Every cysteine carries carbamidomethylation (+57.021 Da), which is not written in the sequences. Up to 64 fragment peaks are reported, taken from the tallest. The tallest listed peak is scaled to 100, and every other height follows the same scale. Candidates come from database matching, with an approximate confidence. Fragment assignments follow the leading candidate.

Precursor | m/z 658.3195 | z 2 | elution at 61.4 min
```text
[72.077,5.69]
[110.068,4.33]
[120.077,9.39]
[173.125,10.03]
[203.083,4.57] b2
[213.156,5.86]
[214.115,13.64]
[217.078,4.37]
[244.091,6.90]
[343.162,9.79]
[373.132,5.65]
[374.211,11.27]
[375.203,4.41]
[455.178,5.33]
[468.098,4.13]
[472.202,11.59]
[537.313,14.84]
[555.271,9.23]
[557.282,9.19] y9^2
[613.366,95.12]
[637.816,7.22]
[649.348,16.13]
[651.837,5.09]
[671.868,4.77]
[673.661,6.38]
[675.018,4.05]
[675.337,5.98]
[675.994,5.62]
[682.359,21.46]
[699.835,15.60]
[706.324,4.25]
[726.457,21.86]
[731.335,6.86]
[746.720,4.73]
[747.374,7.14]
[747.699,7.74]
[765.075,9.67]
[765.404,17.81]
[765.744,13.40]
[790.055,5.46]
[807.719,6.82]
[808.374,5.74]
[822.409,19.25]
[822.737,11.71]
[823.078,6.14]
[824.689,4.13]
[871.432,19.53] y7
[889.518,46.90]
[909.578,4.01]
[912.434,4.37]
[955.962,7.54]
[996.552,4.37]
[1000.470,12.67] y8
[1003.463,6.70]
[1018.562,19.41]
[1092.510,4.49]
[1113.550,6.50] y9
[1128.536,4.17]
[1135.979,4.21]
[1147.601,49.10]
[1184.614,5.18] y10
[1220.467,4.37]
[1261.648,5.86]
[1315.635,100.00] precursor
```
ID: MALEFESYGIR
How sure: probable
PTMs: none
Monoisotopic mass: 1314.6278 Da
Bond coverage: 4 of 10
Precursor neutral mass: 1314.624 Da
Order taken from the database: F5-R11

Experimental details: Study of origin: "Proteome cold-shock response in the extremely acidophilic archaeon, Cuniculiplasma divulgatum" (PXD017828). Sample source (organism): Cuniculiplasma divulgatum. Experimental condition: strain: S5 (JCM 30642T); material: cells; medium: modified DSMZ medium 88. Proteins were cut into peptides with trypsin.